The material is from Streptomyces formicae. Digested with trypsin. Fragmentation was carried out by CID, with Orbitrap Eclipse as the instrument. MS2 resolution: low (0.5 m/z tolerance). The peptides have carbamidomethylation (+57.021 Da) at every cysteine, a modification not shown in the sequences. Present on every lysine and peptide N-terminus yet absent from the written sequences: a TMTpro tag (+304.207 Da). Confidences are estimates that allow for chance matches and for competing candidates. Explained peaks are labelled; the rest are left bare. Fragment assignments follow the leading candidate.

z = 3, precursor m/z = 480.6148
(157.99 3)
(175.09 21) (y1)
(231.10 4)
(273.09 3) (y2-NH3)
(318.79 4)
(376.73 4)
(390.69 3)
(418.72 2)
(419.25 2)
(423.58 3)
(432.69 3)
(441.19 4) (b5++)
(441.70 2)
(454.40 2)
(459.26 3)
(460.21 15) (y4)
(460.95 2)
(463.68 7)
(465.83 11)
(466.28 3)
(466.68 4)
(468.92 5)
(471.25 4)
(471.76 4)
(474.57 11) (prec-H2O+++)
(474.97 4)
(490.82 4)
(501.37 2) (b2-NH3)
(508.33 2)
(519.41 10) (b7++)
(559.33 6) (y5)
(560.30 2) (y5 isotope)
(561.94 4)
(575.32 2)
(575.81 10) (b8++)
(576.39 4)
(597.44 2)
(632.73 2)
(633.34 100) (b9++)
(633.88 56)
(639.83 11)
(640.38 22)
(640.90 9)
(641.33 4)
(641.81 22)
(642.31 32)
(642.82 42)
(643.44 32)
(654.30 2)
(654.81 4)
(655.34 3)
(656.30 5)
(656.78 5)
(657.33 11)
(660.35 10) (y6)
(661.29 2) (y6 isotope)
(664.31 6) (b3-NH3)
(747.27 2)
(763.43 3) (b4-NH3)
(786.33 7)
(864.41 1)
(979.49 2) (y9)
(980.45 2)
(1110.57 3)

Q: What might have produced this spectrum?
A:
* RGYVTVGLDR (99%)

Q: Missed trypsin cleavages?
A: 1 found, after R1.

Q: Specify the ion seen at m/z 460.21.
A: m/z 460.21 is due to y4, that is, the last 4 residues (GLDR), charge 1+.